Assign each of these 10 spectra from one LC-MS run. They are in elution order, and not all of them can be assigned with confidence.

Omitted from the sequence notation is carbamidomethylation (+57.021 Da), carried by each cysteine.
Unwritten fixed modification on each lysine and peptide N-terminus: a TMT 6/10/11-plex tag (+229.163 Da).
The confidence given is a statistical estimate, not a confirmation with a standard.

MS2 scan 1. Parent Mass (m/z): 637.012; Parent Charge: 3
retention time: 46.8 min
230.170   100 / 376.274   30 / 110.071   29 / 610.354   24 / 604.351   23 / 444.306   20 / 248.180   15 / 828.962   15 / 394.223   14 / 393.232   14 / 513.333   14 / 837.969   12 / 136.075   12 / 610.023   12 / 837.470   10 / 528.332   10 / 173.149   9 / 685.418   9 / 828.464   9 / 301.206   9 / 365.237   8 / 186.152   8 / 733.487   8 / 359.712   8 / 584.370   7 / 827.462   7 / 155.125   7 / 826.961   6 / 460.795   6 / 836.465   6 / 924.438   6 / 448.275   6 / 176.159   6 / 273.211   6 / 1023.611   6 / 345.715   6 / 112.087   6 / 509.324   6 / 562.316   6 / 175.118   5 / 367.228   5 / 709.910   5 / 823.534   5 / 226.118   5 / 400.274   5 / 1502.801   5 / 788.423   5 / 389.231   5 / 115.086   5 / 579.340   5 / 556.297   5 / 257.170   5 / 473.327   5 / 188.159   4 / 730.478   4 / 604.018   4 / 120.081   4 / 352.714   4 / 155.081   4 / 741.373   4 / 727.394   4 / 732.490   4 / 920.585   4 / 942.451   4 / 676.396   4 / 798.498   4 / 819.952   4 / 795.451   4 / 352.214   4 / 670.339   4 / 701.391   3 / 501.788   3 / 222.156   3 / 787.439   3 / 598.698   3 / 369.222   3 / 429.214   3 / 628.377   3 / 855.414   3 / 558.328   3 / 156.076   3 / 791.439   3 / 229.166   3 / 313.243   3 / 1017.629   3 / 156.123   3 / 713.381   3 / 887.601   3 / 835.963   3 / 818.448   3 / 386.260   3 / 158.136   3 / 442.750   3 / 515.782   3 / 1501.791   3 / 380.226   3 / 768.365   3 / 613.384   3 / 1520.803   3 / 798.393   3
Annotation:
- 376.274: y1+ +K
- 887.601: y4+ +PGK
- 444.306: y4++
- 393.232: b1+ +Y
- 556.297: b2+ +Y
- 670.339: b4+ +GG
- 741.373: b5+ +A
- 798.393: b6+ +G
- 855.414: b7+ +G
- 628.377: y10-H3PO4++
- 709.910: y11-H3PO4++
- 924.438: b8-H3PO4+
- 365.237: a1+
- 713.381: a5+
- 604.351: precursor-H3PO4+++
- 136.075: immonium Y
- 230.170: tag ion
Suggested sequence: YYGGAGGS[Phospho]PGKK, highly likely, 95%
Monoisotopic mass: 1908.0115 Da | Protein's organism: Homo sapiens | Order not fixed by the main ion series: P9-K11
Likely co-fragmented peptide: AFNRS[Phospho]PQLTAHK, charge 3, m/z 636.68; its peaks: b2+ 448.275, y2+ 513.333, b3+ 562.316, y3+ 584.370, y4+ 685.418, y5+ 798.498, y7+ 1023.611

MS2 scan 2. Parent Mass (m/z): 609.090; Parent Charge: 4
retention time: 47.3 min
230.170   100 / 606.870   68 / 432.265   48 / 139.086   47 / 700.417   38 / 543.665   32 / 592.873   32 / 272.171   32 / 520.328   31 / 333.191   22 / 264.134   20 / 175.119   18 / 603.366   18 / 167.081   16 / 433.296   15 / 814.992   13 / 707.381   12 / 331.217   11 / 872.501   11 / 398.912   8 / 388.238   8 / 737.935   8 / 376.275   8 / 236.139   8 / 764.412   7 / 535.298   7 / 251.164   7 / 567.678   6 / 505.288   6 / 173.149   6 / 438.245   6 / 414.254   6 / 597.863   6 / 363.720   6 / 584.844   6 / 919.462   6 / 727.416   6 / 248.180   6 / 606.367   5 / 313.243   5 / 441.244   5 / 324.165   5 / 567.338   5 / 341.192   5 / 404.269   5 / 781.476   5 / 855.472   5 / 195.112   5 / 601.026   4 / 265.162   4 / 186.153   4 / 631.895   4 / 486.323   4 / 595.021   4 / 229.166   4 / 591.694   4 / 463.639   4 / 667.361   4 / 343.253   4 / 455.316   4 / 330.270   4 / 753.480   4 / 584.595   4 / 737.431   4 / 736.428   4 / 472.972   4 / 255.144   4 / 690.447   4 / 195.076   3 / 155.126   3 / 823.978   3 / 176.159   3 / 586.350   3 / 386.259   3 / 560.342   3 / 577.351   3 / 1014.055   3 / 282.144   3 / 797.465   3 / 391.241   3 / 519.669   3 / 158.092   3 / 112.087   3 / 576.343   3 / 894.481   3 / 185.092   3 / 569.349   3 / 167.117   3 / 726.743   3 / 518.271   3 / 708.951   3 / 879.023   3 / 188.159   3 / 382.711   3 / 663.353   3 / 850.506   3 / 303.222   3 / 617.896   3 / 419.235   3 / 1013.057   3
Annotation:
- 175.119: y1+ +R
- 272.171: y2+ +P
- 343.253: b1+ +L
- 708.951: b6++
- 472.972: b6+++
- 814.992: b8++ +PD
- 543.665: b8+++
- 850.506: b9++ +A
- 567.338: b9+++
- 601.026: b10+++ +T
- 158.092: y1-NH3+
- 255.144: y2-NH3+
- 341.192: y3-H3PO4+
- 438.245: y4-H3PO4+
- 535.298: y5-H3PO4+
- 707.381: y7-H3PO4+
- 919.462: y9-H3PO4+
- 584.595: precursor-H3PO4++++
- 112.087: immonium R-NH3
- 230.170: tag ion
- 584.844: precursor-H3PO4++++ 13C
Suggested sequence: LKTEKEPDATPPS[Phospho]PR, highly likely, 95%
Monoisotopic mass: 2432.3285 Da | Protein's organism: Homo sapiens | Order not fixed by the main ion series: K2-E6, P7-D8, P11-S13

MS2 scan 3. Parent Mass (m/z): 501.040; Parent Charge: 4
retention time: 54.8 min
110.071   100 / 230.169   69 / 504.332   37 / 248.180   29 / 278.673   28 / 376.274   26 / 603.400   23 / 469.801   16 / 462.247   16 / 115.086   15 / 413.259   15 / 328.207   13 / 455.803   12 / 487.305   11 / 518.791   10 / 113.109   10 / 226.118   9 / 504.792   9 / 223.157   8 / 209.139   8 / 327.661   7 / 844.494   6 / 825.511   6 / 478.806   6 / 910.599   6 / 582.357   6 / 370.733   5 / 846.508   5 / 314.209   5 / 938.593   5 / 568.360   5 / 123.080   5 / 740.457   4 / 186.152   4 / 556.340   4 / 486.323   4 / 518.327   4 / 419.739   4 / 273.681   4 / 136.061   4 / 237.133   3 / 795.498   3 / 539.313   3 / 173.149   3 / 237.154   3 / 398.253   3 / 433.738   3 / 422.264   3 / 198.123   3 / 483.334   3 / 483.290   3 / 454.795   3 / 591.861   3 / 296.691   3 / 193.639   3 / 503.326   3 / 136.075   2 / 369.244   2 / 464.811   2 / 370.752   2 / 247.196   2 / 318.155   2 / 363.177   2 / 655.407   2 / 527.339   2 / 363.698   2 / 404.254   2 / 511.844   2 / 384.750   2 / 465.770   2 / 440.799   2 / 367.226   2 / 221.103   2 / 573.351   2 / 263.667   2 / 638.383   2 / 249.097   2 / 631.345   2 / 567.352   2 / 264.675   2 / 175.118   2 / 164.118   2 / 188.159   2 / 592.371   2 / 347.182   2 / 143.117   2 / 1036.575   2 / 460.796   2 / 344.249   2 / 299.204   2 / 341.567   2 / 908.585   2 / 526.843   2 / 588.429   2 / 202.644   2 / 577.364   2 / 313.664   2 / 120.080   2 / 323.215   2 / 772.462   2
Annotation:
- 376.274: y1+ +K
- 504.332: y2+ +Q
- 603.400: y3+ +V
- 740.457: y4+ +H
- 370.733: y4++
- 483.290: y6++ +PQ
- 193.639: b1++ +R
- 237.154: b2++ +S
- 327.661: b3++ +T[Phospho]
- 433.738: b5++ +VL
- 462.247: b6++ +G
- 1036.575: b7+ +L
- 518.791: b7++
- 631.345: b9++ +PQ
- 486.323: y2-H2O+
- 487.305: y2-NH3+
- 556.340: b3-H3PO4+
- 278.673: b3-H3PO4++
- 655.407: b4-H3PO4+
- 328.207: b4-H3PO4++
- 384.750: b5-H3PO4++
- 825.511: b6-H3PO4+
- 413.259: b6-H3PO4++
- 938.593: b7-H3PO4+
- 469.801: b7-H3PO4++
- 518.327: b8-H3PO4++
- 582.357: b9-H3PO4++
- 198.123: internal-PQ-CO
- 209.139: internal-HV-CO
- 226.118: internal-PQ
- 237.133: internal-HV
- 363.177: internal-PQH
- 110.071: immonium H
- 230.169: tag ion
Suggested sequence: RST[Phospho]VLGLPQHVQK, highly likely, 90% or RS[Phospho]TVLGLPQHVQK, less likely, 10%
Positional isomers that this scan does not fully resolve.
Monoisotopic mass: 2000.1338 Da | Protein's organism: Homo sapiens | Order not fixed by the main ion series: V4-L5, P8-Q9

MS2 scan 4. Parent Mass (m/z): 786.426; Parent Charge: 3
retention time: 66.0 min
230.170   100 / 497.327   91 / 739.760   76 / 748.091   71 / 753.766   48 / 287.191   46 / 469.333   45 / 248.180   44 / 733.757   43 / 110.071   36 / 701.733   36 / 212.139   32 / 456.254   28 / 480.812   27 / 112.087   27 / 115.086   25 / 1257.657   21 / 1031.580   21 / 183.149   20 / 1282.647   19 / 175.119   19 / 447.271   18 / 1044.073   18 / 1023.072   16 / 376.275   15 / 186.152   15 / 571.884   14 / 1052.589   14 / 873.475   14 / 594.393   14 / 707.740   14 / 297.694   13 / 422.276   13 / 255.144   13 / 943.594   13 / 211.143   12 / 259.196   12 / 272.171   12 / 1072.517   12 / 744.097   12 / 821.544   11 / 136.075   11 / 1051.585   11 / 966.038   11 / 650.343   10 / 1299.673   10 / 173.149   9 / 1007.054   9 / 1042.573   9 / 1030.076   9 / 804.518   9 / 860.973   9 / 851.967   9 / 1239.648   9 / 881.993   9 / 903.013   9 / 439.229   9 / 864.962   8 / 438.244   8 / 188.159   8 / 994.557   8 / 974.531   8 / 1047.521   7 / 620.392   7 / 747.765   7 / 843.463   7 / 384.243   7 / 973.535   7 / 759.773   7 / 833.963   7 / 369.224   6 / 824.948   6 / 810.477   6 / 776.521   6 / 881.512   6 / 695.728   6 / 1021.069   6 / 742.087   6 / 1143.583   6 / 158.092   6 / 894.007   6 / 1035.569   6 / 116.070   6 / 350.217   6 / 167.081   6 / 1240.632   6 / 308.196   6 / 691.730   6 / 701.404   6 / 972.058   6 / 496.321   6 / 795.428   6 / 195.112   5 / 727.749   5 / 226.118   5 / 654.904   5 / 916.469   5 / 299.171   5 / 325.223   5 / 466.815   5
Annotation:
- 175.119: y1+ +R
- 272.171: y2+ +P
- 456.254: y4+ +PS
- 287.191: b1+ +G
- 384.243: b2+ +P
- 497.327: b3+ +L
- 804.518: b6+ +PPL
- 480.812: b7++ +R
- 158.092: y1-NH3+
- 255.144: y2-NH3+
- 438.244: y4-H2O+
- 439.229: y4-NH3+
- 916.469: y8-NH3+
- 1299.673: y12-H3PO4+
- 650.343: y12-H3PO4++
- 881.993: y16-H3PO4++
- 943.594: b7-NH3+
- 620.392: b10-H3PO4++
- 994.557: b17-H3PO4++
- 259.196: a1+
- 469.333: a3+
- 776.521: a6+
- 753.766: precursor-H3PO4+++
- 308.196: internal-PLP
- 112.087: immonium R-NH3
- 136.075: immonium Y
- 230.170: tag ion
Suggested sequence: GPLPPLRPLS[Phospho]STGYRPSPR, more likely than not, 75% or GPLPPLRPLSS[Phospho]TGYRPSPR, less likely, 20%
Positional isomers that this scan does not fully resolve.
Protein's organism: Homo sapiens

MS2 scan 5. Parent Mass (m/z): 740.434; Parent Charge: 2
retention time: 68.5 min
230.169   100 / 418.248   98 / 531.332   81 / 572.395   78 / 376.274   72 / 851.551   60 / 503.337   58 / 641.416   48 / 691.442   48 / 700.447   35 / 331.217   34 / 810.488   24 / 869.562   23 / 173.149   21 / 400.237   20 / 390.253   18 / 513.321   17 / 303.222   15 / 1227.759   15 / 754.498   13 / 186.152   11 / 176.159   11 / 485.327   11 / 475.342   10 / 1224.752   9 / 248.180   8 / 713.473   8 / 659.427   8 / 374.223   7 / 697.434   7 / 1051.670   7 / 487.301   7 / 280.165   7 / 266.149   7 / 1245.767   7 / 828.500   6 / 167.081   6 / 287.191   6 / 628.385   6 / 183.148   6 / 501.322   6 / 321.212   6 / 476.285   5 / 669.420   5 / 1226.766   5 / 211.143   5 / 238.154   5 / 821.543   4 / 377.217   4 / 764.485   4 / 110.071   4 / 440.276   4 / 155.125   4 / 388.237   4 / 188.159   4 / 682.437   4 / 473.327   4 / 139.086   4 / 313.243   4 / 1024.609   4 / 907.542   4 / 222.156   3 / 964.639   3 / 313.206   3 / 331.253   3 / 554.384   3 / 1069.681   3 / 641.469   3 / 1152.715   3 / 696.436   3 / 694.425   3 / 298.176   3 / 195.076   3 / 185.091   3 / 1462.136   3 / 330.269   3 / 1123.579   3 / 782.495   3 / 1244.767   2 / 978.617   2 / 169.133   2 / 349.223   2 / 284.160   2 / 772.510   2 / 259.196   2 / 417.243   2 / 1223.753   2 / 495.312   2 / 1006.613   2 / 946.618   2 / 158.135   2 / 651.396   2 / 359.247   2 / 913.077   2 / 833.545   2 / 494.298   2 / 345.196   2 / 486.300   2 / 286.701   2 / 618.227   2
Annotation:
- 376.274: y1+ +K
- 475.342: y2+ +V
- 572.395: y3+ +P
- 331.217: b1+ +T
- 418.248: b2+ +S
- 531.332: b3+ +L
- 628.385: b4+ +P
- 359.247: y1-NH3+
- 554.384: y3-H2O+
- 641.416: y4-H3PO4+
- 321.212: y4-H3PO4++
- 754.498: y5-H3PO4+
- 851.551: y6-H3PO4+
- 964.639: y7-H3PO4+
- 1051.670: y8-H3PO4+
- 400.237: b2-H2O+
- 513.321: b3-H2O+
- 810.488: b6-H3PO4+
- 907.542: b7-H3PO4+
- 1006.613: b8-H3PO4+
- 303.222: a1+
- 390.253: a2+
- 503.337: a3+
- 691.442: precursor-H3PO4++
- 183.148: internal-LP-CO
- 211.143: internal-LP
- 280.165: internal-SLP-H2O
- 298.176: internal-SLP
- 230.169: tag ion
Suggested sequence: TSLPLS[Phospho]PVK, almost certain, 99%
Monoisotopic mass: 1478.8515 Da | Protein's organism: Homo sapiens | Order not fixed by the main ion series: L5-S6

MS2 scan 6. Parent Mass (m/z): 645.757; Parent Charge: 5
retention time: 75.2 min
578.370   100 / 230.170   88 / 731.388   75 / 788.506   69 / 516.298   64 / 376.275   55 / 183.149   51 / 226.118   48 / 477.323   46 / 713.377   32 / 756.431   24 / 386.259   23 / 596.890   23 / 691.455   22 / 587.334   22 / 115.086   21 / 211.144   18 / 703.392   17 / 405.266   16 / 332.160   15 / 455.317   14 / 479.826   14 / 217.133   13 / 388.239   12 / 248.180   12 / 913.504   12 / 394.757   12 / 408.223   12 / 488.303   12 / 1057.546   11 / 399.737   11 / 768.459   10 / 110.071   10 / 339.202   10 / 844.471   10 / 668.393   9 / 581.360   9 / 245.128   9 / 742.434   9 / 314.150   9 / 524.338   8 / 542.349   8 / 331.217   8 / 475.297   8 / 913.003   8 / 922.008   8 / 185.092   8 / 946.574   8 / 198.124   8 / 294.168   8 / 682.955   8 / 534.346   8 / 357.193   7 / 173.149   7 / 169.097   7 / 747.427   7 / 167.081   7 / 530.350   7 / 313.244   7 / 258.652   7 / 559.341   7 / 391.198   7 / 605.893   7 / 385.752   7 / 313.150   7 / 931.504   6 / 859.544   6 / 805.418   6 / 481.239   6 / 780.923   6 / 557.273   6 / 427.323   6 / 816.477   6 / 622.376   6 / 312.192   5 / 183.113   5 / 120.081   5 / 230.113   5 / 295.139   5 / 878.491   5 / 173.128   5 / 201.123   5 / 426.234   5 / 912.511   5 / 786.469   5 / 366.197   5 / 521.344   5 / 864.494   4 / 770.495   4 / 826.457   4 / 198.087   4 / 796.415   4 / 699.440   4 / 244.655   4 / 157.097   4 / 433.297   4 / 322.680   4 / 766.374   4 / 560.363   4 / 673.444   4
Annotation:
- 376.275: y1+ +K
- 477.323: y2+ +T
- 578.370: y3+ +T
- 691.455: y4+ +I
- 788.506: y5+ +P
- 394.757: y5++
- 859.544: y6+ +A
- 946.574: y7+ +S
- 331.217: b1+ +T
- 388.239: b2+ +G
- 516.298: b3+ +Q
- 587.334: b4+ +A
- 731.388: b6+ +GS
- 844.471: b7+ +L
- 931.504: b8+ +S
- 805.418: b12++
- 560.363: y3-H2O+
- 673.444: y4-H2O+
- 770.495: y5-H2O+
- 385.752: y5-H2O++
- 713.377: b6-H2O+
- 826.457: b7-H2O+
- 1057.546: b10-H3PO4+
- 756.431: b12-H3PO4++
- 796.415: b12-H2O++
- 878.491: b14-H3PO4++
- 922.008: b15-H3PO4++
- 488.303: a3+
- 559.341: a4+
- 703.392: a6+
- 816.477: a7+
- 157.097: internal-SP-CO
- 167.081: internal-SP-H2O
- 169.097: internal-AP
- 173.128: internal-SL-CO
- 183.113: internal-SL-H2O
- 183.149: internal-PI-CO
- 185.092: internal-SP
- 198.124: internal-PQ-CO
- 201.123: internal-SL
- 211.144: internal-PI
- 217.133: internal-PF-CO
- 226.118: internal-PQ
- 245.128: internal-PF
- 295.139: internal-SPQ-H2O
- 312.192: internal-PIT
- 313.150: internal-SPQ
- 314.150: internal-PFS-H2O
- 332.160: internal-PFS
- 339.202: internal-PQL
- 426.234: internal-SPQL
- 427.323: internal-PK-CO
- 455.317: internal-PK
- 557.273: internal-PFSPQ
- 699.440: internal-PKPF
- 786.469: internal-PKPFS
- 120.081: immonium F
- 230.170: tag ion
Suggested sequence: TGQAGSLSGS[Phospho]PKPFSPQLSAPITTK, highly likely, 95%
Monoisotopic mass: 3223.7462 Da | Protein's organism: Homo sapiens | Order not fixed by the main ion series: G5-S6, G9-K12, P13-L18

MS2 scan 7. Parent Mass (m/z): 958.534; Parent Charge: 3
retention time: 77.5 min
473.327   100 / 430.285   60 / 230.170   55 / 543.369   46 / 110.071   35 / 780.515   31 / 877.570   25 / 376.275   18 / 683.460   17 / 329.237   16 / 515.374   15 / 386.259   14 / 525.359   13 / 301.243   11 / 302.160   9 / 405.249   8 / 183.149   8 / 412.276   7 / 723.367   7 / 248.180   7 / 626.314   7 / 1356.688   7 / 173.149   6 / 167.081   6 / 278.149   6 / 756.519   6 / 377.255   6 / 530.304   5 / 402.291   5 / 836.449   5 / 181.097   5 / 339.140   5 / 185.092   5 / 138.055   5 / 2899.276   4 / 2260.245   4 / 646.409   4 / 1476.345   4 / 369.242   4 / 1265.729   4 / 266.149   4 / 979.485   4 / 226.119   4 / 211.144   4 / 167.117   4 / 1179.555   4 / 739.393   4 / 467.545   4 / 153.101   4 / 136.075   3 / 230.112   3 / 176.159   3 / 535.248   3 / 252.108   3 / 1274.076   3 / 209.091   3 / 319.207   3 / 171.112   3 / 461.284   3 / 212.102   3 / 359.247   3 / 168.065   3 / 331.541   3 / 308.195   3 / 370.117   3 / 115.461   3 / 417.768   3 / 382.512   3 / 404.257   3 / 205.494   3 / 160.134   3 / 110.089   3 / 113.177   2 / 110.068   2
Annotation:
- 376.275: y1+ +K
- 473.327: y2+ +P
- 683.460: y4+ +PI
- 780.515: y5+ +P
- 877.570: y6+ +P
- 329.237: b1+ +V
- 430.285: b2+ +T
- 543.369: b3+ +I
- 1265.729: b11+
- 359.247: y1-NH3+
- 739.393: y11-H2O++
- 412.276: b2-H2O+
- 525.359: b3-H2O+
- 301.243: a1+
- 402.291: a2+
- 515.374: a3+
- 167.081: internal-PS-H2O
- 171.112: internal-VA
- 183.149: internal-IP-CO
- 185.092: internal-PS
- 211.144: internal-IP
- 252.108: internal-NH
- 308.195: internal-IPP
- 339.140: internal-SNH
- 405.249: internal-IPPP
- 110.071: immonium H
- 230.170: tag ion
Suggested sequence: VTIPPPSSSVAISNHVT[Phospho]PPPIPK, more likely than not, 75% or VTIPPPSSSVAIS[Phospho]NHVTPPPIPK, less likely, 10%
Positional isomers that this scan does not fully resolve.
Protein's organism: Homo sapiens

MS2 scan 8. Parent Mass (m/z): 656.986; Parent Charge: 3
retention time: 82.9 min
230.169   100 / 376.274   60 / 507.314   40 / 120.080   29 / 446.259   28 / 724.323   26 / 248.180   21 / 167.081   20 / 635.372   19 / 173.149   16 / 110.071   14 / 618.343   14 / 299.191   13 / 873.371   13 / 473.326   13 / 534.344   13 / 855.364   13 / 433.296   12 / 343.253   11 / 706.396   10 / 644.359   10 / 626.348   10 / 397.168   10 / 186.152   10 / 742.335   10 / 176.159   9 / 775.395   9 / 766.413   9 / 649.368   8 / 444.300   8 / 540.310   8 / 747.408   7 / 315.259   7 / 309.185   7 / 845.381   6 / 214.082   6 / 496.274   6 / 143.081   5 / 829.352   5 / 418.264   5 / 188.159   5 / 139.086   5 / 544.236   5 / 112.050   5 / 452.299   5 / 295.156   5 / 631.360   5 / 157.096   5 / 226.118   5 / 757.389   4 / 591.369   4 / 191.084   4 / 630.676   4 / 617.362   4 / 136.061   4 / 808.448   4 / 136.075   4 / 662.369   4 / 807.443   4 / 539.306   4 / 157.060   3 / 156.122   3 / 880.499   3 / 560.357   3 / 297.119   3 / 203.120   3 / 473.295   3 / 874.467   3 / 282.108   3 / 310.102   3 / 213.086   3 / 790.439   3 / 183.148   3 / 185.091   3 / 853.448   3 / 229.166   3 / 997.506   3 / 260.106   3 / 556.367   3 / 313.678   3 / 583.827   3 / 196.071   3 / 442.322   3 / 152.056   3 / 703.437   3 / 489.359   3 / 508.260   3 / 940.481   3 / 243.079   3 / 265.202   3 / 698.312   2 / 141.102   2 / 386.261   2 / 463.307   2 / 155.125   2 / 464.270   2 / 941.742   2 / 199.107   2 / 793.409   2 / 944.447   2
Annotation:
- 376.274: y1+ +K
- 507.314: y2+ +M
- 635.372: y3+ +Q
- 766.413: y4+ +M
- 853.448: y5+ +S
- 940.481: y6+ +S
- 997.506: y7+ +G
- 397.168: b1+ +S[Phospho]
- 544.236: b2+ +F
- 742.335: b4+ +PT
- 873.371: b5+ +M
- 617.362: y3-H2O+
- 618.343: y3-NH3+
- 446.259: b2-H3PO4+
- 644.359: b4-H3PO4+
- 724.323: b4-H2O+
- 775.395: b5-H3PO4+
- 855.364: b5-H2O+
- 874.467: b6-H3PO4+
- 845.381: a5+
- 120.080: immonium F
- 230.169: tag ion
Suggested sequence: S[Phospho]FPTMVGSSMQMK, almost certain, 99%
Monoisotopic mass: 1967.9326 Da | Protein's organism: Homo sapiens | Order not fixed by the main ion series: P3-T4

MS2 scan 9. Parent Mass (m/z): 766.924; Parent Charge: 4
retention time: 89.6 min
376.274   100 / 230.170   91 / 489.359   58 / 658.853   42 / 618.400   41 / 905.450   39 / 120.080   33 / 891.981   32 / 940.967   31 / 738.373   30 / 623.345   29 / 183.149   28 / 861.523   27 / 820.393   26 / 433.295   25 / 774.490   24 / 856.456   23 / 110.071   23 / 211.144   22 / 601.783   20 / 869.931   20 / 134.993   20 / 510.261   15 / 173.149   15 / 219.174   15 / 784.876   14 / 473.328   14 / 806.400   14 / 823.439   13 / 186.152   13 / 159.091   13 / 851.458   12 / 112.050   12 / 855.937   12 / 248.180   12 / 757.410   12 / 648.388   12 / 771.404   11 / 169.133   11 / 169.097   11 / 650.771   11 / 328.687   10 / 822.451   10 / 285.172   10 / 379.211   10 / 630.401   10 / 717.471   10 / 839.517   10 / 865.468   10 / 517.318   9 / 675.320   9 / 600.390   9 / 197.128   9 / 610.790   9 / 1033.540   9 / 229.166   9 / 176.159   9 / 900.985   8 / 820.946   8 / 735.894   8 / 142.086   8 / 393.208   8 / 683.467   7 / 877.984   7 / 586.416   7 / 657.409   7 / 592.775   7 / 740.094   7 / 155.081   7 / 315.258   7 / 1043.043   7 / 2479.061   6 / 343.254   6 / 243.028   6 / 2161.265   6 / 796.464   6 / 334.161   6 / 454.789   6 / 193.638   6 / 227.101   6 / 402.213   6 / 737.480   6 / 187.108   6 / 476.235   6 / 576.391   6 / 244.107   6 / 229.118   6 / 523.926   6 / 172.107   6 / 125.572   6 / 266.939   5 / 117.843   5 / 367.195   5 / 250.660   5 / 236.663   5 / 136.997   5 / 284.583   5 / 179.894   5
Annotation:
- 376.274: y1+ +K
- 489.359: y2+ +I
- 618.400: y3+ +E
- 717.471: y4+ +V
- 774.490: y5+ +G
- 861.523: y6+ +S
- 517.318: b3+ +SLS
- 630.401: b4+ +L
- 784.876: b13++
- 820.393: b14++ +A
- 869.931: b15++ +V
- 905.450: b16++ +A
- 940.967: b17++ +A
- 600.390: y3-H2O+
- 900.985: y16-NH3++
- 658.853: b11-H3PO4++
- 735.894: b13-H3PO4++
- 771.404: b14-H3PO4++
- 820.946: b15-H3PO4++
- 856.456: b16-H3PO4++
- 891.981: b17-H3PO4++
- 230.170: tag ion
Suggested sequence: SLSLASTSRDS[Phospho]PGAVAAPLISGVEIK, about even, 45% or SLSLAS[Phospho]TSRDSPGAVAAPLISGVEIK, less likely, 35% or SLSLAST[Phospho]SRDSPGAVAAPLISGVEIK, less likely, 10% or SLSLASTS[Phospho]RDSPGAVAAPLISGVEIK, less likely, 5%
Positional isomers that this scan does not fully resolve.
Protein's organism: Homo sapiens

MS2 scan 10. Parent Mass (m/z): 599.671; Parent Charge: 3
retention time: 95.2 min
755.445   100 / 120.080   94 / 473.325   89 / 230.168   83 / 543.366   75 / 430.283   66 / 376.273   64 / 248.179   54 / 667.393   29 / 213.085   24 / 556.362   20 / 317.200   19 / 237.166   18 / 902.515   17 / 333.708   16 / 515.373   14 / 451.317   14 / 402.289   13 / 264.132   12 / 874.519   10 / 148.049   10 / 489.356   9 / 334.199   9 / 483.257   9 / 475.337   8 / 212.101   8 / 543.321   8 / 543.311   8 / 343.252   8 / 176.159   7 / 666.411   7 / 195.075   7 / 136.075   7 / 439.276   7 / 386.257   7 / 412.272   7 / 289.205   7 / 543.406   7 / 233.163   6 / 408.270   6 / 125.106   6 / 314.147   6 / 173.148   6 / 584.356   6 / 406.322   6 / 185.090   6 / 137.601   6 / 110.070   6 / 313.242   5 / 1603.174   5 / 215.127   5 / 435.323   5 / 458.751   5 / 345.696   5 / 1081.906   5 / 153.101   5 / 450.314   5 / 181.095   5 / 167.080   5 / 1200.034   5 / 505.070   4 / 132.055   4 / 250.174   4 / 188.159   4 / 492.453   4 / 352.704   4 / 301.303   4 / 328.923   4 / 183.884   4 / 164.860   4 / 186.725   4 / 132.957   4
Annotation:
- 376.273: y1+ +K
- 473.325: y2+ +P
- 237.166: y2++
- 317.200: b1+ +S
- 430.283: b2+ +L
- 543.366: b3+ +L
- 755.445: b5+ +PD
- 902.515: b6+ +F
- 556.362: y3-H3PO4+
- 412.272: b2-H2O+
- 289.205: a1+
- 402.289: a2+
- 515.373: a3+
- 874.519: a6+
- 185.090: internal-PD-CO
- 213.085: internal-PD
- 120.080: immonium F
- 230.168: tag ion
Suggested sequence: SLLPDFLQT[Phospho]PK, almost certain, 99%
Monoisotopic mass: 1795.9891 Da | Protein's organism: Homo sapiens | Order not fixed by the main ion series: P4-D5, L7-T9

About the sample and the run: Sample from Homo sapiens. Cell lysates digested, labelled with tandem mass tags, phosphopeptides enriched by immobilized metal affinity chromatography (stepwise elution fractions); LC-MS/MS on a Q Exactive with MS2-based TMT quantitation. Enzymatic digestion was performed using trypsin. The spectra were recorded on Q Exactive.